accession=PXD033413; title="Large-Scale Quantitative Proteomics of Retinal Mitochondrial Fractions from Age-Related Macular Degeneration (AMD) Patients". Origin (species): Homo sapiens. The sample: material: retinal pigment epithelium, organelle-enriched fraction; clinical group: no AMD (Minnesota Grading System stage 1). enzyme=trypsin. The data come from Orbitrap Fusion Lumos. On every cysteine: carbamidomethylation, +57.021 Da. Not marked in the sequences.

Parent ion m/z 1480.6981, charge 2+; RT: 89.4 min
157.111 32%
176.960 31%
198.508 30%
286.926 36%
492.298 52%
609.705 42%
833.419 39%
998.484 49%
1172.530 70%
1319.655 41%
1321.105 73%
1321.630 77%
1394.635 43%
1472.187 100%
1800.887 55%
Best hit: TAFPSLPDTDDHKTDNTGTLPEDVAFR (very likely)
Modified residues: none | Chemical formula: C128H194N34O47 | Monoisotopic mass: 2959.3836 Da | Bonds covered: 7 of 26 | Taxon: Homo sapiens | Measured neutral mass: 2959.382 Da | Residues the ladder does not order: T1-A2, P4-L6, P7-D11, H12-D15, N16-L20, P21-D23, V24-R27
Annotation: y4 = 492.298, y7 = 833.419, y21++ = 1172.530, y12 = 1319.655, y24++ = 1321.105, y25++ = 1394.635, parent-NH3++ = 1472.187, y16 = 1800.887